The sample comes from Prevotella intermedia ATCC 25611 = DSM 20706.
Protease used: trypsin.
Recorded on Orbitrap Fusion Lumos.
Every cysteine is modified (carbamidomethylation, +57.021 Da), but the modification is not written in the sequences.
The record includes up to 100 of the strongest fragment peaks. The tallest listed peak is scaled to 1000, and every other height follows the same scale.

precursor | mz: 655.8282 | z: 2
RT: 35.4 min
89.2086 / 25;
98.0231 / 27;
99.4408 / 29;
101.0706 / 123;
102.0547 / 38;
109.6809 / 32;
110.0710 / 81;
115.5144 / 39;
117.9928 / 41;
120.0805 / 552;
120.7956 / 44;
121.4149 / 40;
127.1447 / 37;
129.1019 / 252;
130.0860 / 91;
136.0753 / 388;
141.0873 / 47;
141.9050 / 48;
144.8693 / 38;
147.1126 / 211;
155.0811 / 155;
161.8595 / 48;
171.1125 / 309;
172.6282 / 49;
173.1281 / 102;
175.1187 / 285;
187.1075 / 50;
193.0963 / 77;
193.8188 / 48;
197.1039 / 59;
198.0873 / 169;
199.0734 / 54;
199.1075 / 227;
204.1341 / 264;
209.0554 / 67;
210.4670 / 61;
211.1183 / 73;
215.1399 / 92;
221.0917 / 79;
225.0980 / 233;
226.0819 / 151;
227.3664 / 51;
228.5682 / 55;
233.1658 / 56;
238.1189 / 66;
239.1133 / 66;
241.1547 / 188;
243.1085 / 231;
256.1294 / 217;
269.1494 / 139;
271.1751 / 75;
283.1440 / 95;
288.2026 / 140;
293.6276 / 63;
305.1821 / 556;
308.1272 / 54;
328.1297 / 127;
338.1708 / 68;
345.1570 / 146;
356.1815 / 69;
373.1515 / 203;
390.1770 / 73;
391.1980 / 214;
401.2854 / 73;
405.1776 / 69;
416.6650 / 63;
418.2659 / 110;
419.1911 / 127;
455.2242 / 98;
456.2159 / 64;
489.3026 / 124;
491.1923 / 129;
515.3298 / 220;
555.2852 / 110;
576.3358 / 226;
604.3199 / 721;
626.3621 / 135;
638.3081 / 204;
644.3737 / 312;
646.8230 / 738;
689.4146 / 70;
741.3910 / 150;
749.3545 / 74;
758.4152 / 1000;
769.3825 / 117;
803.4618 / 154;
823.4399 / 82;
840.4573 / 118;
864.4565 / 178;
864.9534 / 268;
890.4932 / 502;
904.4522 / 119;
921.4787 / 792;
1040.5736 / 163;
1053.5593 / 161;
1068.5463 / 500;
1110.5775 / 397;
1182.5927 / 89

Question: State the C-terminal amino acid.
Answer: Arginine, i.e. R.

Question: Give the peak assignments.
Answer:
mz,ion
758.4152,y6
921.4787,y7
646.8230,prec-H2O^2
120.0805,imm F
1068.5463,y8
136.0753,imm Y
644.3737,y5
175.1187,y1
225.0980,b2-H2O
243.1085,b2
515.3298,y4
373.1515,b3-NH3
226.0819,b2-NH3
741.3910,y6-NH3
288.2026,y2
626.3621,y5-H2O
101.0706,a1
904.4522,y7-NH3
1182.5927,y9
271.1751,y2-NH3
390.1770,b3
401.2854,y3
102.0547,imm E

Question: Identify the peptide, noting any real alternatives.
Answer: QNFYNENIIR
Confidence: secure

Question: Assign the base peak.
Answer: The peak at m/z 758.4152 is y6: the last 6 residues (NENIIR), charge 1+.

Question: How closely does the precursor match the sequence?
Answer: m/z calculated: 655.8280. Resulting error: +0.3 ppm.